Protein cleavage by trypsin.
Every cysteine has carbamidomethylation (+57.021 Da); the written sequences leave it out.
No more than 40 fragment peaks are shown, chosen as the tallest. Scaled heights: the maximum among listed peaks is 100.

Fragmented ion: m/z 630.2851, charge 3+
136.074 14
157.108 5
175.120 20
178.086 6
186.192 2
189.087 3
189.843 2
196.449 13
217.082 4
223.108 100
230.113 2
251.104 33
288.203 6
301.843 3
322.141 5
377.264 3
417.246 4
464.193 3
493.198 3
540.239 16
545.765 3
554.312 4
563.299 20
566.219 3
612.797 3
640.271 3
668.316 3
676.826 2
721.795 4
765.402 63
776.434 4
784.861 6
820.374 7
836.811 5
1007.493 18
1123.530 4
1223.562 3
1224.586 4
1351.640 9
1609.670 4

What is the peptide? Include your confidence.
SYASEGATDNQPNHELR [0.99]

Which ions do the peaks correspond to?
136.074 is immonium Y; 157.108 is y1-H2O; 175.120 is y1; 189.087 is internal SE-CO; 217.082 is internal SE; 223.108 is a2; 230.113 is internal GAT; 251.104 is b2; 288.203 is y2; 322.141 is b3; 417.246 is y3; 554.312 is y4; 765.402 is y6; 1007.493 is y8; 1351.640 is y12

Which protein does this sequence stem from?
Histidine kinase group protein (SMACR_02891, A0A8S8ZH53), residues 962 to 978.

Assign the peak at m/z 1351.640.
The peak at m/z 1351.640 belongs to y12, i.e. the last 12 residues (GATDNQPNHELR), charge 1+.

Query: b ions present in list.
b2 and b3.

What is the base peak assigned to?
The peak at m/z 223.108 comes from a2, that is, the first 2 residues (SY), charge 1+, minus CO.